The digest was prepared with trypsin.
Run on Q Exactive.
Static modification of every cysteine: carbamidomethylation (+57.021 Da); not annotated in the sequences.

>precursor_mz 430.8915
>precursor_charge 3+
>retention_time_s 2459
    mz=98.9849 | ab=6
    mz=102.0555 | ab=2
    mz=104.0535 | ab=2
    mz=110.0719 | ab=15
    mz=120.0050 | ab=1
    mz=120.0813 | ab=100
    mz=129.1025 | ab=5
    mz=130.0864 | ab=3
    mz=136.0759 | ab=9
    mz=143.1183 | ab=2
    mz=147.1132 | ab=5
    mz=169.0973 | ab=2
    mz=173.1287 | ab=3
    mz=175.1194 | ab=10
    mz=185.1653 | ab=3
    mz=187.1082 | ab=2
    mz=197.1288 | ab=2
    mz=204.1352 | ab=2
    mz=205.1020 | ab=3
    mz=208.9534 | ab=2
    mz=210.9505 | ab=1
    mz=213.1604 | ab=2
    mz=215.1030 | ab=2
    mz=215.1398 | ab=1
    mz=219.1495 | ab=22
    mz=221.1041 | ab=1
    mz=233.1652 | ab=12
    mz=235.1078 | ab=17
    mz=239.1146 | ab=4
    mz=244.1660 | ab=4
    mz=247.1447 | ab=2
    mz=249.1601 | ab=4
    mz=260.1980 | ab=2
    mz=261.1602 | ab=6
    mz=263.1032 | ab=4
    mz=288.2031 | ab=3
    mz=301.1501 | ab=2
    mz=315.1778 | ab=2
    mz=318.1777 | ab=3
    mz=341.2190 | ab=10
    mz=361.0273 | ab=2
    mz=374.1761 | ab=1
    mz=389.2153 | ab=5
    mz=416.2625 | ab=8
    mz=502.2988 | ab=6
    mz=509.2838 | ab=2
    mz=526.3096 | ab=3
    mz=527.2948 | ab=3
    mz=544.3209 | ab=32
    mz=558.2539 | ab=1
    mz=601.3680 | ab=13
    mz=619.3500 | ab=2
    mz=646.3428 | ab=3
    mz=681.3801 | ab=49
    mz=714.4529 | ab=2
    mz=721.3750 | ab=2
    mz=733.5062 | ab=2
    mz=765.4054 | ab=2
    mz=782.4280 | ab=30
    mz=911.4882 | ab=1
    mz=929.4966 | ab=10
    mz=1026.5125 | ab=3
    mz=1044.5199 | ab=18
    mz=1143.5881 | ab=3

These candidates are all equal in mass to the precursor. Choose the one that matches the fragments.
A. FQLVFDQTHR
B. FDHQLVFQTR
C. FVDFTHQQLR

C, namely FVDFTHQQLR. Matched b and y fragment ions: 3 for A, 3 for B and 11 for C.

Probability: 0.99
Peaks accounted for: [(110.0719, "imm(H)"), (120.0813, "imm(F)"), (175.1194, "y1"), (187.1082, "int VD-CO"), (215.1030, "int VD"), (219.1495, "a2"), (221.1041, "int TH-H2O"), (235.1078, "int DF-CO"), (239.1146, "int TH"), (247.1447, "b2"), (263.1032, "int DF"), (288.2031, "y2"), (374.1761, "b6++"), (416.2625, "y3"), (526.3096, "y4-H2O"), (527.2948, "y4-NH3"), (544.3209, "y4"), (681.3801, "y5"), (765.4054, "y6-NH3"), (782.4280, "y6"), (911.4882, "y7-H2O"), (929.4966, "y7"), (1026.5125, "y8-H2O"), (1044.5199, "y8"), (1143.5881, "y9")]